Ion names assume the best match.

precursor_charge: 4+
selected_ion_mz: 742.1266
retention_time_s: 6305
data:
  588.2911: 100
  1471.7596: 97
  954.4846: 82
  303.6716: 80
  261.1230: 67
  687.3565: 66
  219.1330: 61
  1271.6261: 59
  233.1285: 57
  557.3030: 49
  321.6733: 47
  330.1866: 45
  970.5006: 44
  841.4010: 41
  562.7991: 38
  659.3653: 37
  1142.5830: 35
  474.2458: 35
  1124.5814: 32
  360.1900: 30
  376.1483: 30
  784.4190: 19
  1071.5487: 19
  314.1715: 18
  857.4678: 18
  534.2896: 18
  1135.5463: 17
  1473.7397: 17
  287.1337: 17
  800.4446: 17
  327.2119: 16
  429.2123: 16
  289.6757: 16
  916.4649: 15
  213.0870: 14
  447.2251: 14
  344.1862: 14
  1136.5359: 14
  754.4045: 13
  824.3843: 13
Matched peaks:
| m/z | ion |
|---|---|
| 557.30 | y5 |
| 784.42 | y7 +NI |
| 970.50 | y8 +W |
| 1142.58 | y10 +TA |
| 1271.63 | y11 +E |
| 1471.76 | y13 +SI |
| 327.21 | b3 +RLG |
| 474.25 | b4 +M[Oxidation] |
| 588.29 | b5 +N |
| 687.36 | b6 +V |
| 344.19 | b6++ |
| 800.44 | b7 +L |
| 857.47 | b8 +G |
| 1135.55 | b10 +YD |
| 1124.58 | y10-H2O |
| 562.80 | y10-H2O++ |
| 1071.55 | b10-CH4SO |
| 659.37 | a6 |
| 213.09 | int(DP) |
| 233.13 | int(PY-CO) |
| 261.12 | int(PY) |
| 360.19 | int(PYV) |
| 376.15 | int(YDP) |
Proposed peptide: RLGM[Oxidation]NVLGYDPYVSIETAWNISSHVK
Chance of being right: 99%
PTMs: oxidation on M4; Calculated monoisotopic mass: 2964.4804 Da; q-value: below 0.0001; From protein: D-3-phosphoglycerate dehydrogenase (IGS65_000500, A0AAX1K2S6); Protein positions: 157-182

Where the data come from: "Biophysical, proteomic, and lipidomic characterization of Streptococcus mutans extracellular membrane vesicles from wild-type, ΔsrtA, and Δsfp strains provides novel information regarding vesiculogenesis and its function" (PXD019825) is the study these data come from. The biological material was derived from Streptococcus mutans serotype C. Conditions of this sample: material: cytoplasmic membrane; medium: Terleckyj defined medium; genotype: wild type. Protease used: trypsin. What were the spectra measured on? Q Exactive HF.